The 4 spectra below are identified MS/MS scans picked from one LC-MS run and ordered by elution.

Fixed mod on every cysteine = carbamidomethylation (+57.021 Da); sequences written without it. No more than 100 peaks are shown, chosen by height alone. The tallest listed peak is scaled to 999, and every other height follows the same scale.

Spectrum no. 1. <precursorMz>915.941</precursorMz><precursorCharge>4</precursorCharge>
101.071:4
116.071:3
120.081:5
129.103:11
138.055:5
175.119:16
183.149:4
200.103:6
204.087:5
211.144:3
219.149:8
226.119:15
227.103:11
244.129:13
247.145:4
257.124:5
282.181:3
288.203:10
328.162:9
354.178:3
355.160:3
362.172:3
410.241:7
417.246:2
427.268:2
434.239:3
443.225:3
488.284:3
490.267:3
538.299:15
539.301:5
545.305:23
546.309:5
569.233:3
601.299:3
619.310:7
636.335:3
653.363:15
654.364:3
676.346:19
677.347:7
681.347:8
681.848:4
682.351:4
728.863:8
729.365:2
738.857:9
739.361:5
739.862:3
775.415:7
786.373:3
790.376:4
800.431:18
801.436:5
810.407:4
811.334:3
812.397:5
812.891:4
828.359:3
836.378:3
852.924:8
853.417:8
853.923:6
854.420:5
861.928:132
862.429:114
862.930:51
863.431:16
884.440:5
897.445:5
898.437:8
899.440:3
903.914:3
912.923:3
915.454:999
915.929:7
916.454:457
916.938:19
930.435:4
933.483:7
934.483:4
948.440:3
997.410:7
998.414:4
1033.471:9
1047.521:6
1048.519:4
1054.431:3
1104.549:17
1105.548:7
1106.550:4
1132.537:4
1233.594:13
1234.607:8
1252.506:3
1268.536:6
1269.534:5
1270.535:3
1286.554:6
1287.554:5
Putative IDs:
1. [Acetyl]-KNKDQGTYEDYVEGLRVFDKEGNGTVMGAEIR (85%)
Formula: C157H246N44O55S
Calculated monoisotopic mass: 3659.7526 Da
Fragment annotation: 101.07 (immonium Q) | 120.08 (immonium F) | 175.12 (y1+) | 219.15 (internal VF-CO) | 244.13 (internal KD) | 247.15 (internal VF) | 288.20 (y2+) | 362.17 (internal VFD) | 417.25 (y3+) | 488.28 (y4+) | 490.27 (internal VFDK) | 545.31 (y5+) | 546.31 (y5+ iso1) | 676.35 (y6+) | 677.35 (y6+ iso1) | 681.35 (y13++) | 681.85 (y13++ iso1) | 682.35 (y13++ iso2) | 738.86 (y14++) | 739.36 (y14++ iso1) | 739.86 (y14++ iso2) | 775.42 (y7+) | 812.40 (y15++) | 812.89 (y29++++) | 852.92 (y16-H2O++) | 861.93 (y16++) | 862.43 (y16++ iso1) | 862.93 (y16++ iso2) | 863.43 (y16++ iso3) | 933.48 (y9+) | 934.48 (y9+ iso1) | 1047.52 (y10+) | 1048.52 (y10+ iso1) | 1104.55 (y11+) | 1105.55 (y11+ iso1) | 1106.55 (y11+ iso2) | 1233.59 (y12+) | 1234.61 (y12+ iso1)

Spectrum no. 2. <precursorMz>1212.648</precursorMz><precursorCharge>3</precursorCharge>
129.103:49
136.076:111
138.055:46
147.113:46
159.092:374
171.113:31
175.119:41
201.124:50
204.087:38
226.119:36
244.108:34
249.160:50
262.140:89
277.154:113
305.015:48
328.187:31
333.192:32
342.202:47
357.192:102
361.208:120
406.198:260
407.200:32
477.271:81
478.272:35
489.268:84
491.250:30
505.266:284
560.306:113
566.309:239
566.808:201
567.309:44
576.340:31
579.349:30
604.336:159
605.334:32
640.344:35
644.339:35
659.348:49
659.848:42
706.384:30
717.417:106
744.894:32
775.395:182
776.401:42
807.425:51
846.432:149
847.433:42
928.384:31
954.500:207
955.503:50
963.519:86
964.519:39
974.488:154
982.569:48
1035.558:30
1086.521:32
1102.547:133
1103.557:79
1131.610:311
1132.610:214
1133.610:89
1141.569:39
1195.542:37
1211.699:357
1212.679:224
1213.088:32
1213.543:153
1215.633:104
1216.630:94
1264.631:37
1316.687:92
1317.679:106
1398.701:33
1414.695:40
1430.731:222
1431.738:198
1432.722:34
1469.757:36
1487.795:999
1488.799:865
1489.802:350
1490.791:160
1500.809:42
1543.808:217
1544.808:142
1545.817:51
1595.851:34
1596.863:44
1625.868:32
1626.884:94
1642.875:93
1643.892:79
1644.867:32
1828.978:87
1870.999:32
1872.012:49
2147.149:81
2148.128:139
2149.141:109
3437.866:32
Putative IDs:
1. [Acetyl]-FGDIALAIGGEFKKYLEVVLNTLQQASQAQVDK (90%)
Formula: C165H263N41O51
Calculated monoisotopic mass: 3634.9247 Da
Fragment annotation: 129.10 (y1-H2O+) | 136.08 (immonium Y) | 147.11 (y1+) | 262.14 (y2+) | 328.19 (internal EVV) | 342.20 (internal LEV) | 361.21 (y3+) | 406.20 (internal YLE) | 407.20 (internal YLE iso1) | 489.27 (y4+) | 505.27 (internal YLEV) | 560.31 (y5+) | 659.35 (b6+) | 775.40 (y7+) | 776.40 (y7+ iso1) | 846.43 (y8+) | 847.43 (y8+ iso1) | 974.49 (y9+) | 1102.55 (y10+) | 1103.56 (y10+ iso1) | 1215.63 (y11+) | 1216.63 (y11+ iso1) | 1316.69 (y12+) | 1430.73 (y13+) | 1431.74 (y13+ iso1) | 1543.81 (y14+) | 1544.81 (y14+ iso1) | 1545.82 (y14+ iso2) | 1625.87 (y15-NH3+) | 1642.88 (y15+) | 1643.89 (y15+ iso1) | 1871.00 (y17+) | 1872.01 (y17+ iso1) | 2147.15 (y19+)

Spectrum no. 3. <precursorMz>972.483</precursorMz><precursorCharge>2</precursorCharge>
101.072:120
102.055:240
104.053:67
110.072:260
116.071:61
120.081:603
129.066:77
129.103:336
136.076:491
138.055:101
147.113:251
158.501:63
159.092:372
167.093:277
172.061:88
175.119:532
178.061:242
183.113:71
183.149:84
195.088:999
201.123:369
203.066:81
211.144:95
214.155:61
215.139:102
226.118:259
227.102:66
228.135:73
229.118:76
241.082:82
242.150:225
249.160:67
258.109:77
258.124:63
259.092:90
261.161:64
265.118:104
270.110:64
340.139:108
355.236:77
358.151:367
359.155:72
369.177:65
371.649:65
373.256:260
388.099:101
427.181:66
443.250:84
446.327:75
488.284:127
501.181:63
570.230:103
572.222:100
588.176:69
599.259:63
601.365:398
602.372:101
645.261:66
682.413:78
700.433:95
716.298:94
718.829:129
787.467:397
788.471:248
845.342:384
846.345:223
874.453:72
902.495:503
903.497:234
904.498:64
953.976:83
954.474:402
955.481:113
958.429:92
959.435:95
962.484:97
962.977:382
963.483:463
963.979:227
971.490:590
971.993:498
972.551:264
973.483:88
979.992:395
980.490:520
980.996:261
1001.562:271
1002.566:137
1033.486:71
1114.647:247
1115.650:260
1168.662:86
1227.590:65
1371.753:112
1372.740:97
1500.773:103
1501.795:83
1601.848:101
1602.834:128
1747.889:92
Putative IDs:
1. [Acetyl]-HYTEGAELVDSVLDVVR (90%)
Formula: C85H134N22O30
Calculated monoisotopic mass: 1942.9636 Da
Fragment annotation: 102.06 (immonium E) | 110.07 (immonium H) | 136.08 (immonium Y) | 175.12 (y1+) | 258.11 (internal EGA) | 359.16 (internal TEGA) | 373.26 (y3+) | 488.28 (y4+) | 601.37 (y5+) | 602.37 (y5+ iso1) | 700.43 (y6+) | 787.47 (y7+) | 788.47 (y7+ iso1) | 902.50 (y8+) | 903.50 (y8+ iso1) | 904.50 (y8+ iso2) | 1001.56 (y9+) | 1002.57 (y9+ iso1) | 1114.65 (y10+) | 1115.65 (y10+ iso1) | 1371.75 (y13+) | 1601.85 (y15+) | 1747.89 (y16-NH3+)

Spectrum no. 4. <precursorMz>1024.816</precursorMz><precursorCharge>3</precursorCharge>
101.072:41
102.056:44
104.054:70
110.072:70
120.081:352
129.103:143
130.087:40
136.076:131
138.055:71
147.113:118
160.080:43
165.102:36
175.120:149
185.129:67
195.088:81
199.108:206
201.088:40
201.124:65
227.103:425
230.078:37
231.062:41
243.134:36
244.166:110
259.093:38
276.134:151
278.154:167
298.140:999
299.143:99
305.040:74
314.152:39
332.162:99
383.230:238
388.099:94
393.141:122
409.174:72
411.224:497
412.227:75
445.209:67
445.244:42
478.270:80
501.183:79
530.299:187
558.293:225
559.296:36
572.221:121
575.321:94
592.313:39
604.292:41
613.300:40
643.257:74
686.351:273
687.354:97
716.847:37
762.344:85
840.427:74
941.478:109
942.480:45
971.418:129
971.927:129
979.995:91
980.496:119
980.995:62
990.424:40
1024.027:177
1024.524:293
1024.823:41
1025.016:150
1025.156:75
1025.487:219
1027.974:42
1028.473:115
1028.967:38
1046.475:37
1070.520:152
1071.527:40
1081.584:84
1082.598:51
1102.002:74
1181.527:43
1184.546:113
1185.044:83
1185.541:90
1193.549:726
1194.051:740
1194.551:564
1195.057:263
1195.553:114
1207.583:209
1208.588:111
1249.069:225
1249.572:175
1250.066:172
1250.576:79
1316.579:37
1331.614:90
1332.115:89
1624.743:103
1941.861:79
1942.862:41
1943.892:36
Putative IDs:
1. PEALFQPSFLGMESCGIHETTFNSIMK with an M+1 precursor (90%)
Formula: C136H207N33O42S3
Calculated monoisotopic mass: 3070.4239 Da
Fragment annotation: 101.07 (immonium Q) | 102.06 (immonium E) | 104.05 (immonium M) | 110.07 (immonium H) | 120.08 (immonium F) | 129.10 (y1-H2O+) | 130.09 (y1-NH3+) | 147.11 (y1+) | 185.13 (internal AL) | 199.11 (a2+) | 201.09 (internal EA) | 201.12 (internal SI) | 227.10 (b2+) | 276.13 (internal FQ) | 278.15 (y2+) | 298.14 (b3+) | 299.14 (b3+ iso1) | 314.15 (internal PSF-H2O) | 332.16 (internal PSF) | 383.23 (a4+) | 411.22 (b4+) | 412.23 (b4+ iso1) | 445.24 (internal PSFL) | 478.27 (y4+) | 530.30 (a5+) | 558.29 (b5+) | 559.30 (b5+ iso1) | 592.31 (y5+) | 604.29 (y10++) | 686.35 (b6+) | 687.35 (b6+ iso1) | 840.43 (y7+) | 941.48 (y8+) | 942.48 (y8+ iso1) | 1027.97 (y18++) | 1028.47 (y18++ iso1) | 1028.97 (y18++ iso2) | 1070.52 (y9+) | 1071.53 (y9+ iso1) | 1184.55 (y21-H2O++) | 1185.04 (y21-H2O++ iso1) | 1185.54 (y21-H2O++ iso2) | 1193.55 (y21++) | 1194.05 (y21++ iso1) | 1194.55 (y21++ iso2) | 1195.06 (y21++ iso3) | 1207.58 (y10+) | 1208.59 (y10+ iso1) | 1249.07 (y22-NH3++) | 1249.57 (y22-NH3++ iso1) | 1250.07 (y22-NH3++ iso2) | 1250.58 (y22-NH3++ iso3) | 1624.74 (y14+) | 1941.86 (y17+) | 1942.86 (y17+ iso1)

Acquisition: The sample was prepared from Homo sapiens. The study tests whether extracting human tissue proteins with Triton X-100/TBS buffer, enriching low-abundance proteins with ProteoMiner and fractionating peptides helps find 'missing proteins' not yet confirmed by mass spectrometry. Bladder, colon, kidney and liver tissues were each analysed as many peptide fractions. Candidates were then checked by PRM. Fragmentation used: HCD.